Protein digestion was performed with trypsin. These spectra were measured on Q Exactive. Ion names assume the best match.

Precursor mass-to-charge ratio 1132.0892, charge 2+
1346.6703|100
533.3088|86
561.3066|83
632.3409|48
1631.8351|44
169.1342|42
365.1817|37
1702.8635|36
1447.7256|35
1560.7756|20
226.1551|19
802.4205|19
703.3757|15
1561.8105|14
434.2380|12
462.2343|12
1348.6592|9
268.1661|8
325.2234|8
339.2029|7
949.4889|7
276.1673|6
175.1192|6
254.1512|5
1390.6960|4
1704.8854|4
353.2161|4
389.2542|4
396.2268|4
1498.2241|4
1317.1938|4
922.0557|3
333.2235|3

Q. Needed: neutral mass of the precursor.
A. 2262.164 Da; that is (m/z − 1.00728) times 2.

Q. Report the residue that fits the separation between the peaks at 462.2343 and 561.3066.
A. A gap of 99.0723 fits valine (V), residue mass 99.0684.

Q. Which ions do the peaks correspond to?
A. y1+ at 175.1192 | y2+ at 276.1673 | y3+ at 389.2542 | y7+ at 802.4205 | y8+ at 949.4889 | y11+ at 1346.6703 | y12+ at 1447.7256 | y13+ at 1560.7756 | y14+ at 1631.8351 | y15+ at 1702.8635 | b4+ at 365.1817 | b5+ at 462.2343 | b6+ at 561.3066 | b7+ at 632.3409 | b8+ at 703.3757 | a5+ at 434.2380 | a6+ at 533.3088 | int(PVG) at 254.1512 | int(PVA) at 268.1661 | int(PVAA) at 339.2029 | int(VGPV) at 353.2161

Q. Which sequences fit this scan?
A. (pyro)-QPVGPVAAITPWNFPNAMITR
Match probability: 99%
Close rivals: none found

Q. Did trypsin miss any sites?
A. None.